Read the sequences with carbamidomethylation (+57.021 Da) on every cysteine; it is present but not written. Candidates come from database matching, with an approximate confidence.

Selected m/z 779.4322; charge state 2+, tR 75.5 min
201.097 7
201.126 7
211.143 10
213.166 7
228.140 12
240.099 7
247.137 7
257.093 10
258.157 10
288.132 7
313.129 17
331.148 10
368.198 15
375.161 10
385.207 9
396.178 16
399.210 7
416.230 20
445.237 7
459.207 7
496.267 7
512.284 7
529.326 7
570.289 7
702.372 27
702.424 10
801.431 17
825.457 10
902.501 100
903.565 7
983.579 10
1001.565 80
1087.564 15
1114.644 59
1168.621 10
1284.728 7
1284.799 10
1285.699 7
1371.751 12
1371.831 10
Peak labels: 902.501 y8, 1001.565 y9, 1114.644 y10, 702.372 y6, 313.129 b3-H2O, 801.431 y7, 1371.751 y13, 385.207 VGEV internal, 1284.728 y12
Likeliest peptide: WSGLLVTVGEVLER
Posterior probability: 0.90
Other candidates: none close
PTMs: none | Elemental formula: C71H116N18O21 | Mass error: -4.1 ppm | Cleavages seen: 7 of 13 | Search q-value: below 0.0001 | Measured neutral mass: 1556.850 Da | Residues the ladder does not order: G3-L4, G9-R14

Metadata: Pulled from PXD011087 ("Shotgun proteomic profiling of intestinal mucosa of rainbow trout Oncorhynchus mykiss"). Biological source: Oncorhynchus mykiss. Experimental condition: material: posterior intestinal mucosa; treatment: Yersinia ruckeri biotype 1 (CSF007-82) bath exposure; time: 3 days post exposure; extract: FASP tryptic digest. Digestion was done with trypsin. Instrument for these spectra: TripleTOF 5600.